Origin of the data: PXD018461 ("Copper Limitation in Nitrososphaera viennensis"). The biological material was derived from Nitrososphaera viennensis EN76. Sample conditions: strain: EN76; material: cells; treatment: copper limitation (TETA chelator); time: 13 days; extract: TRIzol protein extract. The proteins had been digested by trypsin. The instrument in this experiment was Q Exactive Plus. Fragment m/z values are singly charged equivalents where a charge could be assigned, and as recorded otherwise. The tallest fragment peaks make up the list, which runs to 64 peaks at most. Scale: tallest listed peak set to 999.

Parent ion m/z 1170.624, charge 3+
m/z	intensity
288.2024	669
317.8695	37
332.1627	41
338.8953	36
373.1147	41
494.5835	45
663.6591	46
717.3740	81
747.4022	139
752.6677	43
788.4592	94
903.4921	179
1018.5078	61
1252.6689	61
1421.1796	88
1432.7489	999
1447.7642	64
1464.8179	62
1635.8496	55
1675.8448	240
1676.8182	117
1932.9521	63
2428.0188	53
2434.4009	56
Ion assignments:
288.2024	y2+
788.4592	y7+
903.4921	y8+
1018.5078	y9+
1432.7489	y13+
1675.8448	y15+
1932.9521	y18+
1252.6689	b11+
1464.8179	b13+
1447.7642	b13-NH3+
Rank 1: QLYTIGGKDYLIVIGSLNEPAFVDDKTGVDLR
Probability: 0.90
Chemical formula: C159H253N39O50 | Calculated mass: 3508.8454 Da | Explained intensity: 74% | Cleavages seen: 9 of 31 | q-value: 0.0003 | Species: Nitrososphaera viennensis | Stretches of unproven order: Q1-L11, I12-V13, G15-L17, N18-E19, P20-V23, K26-D30, L31-R32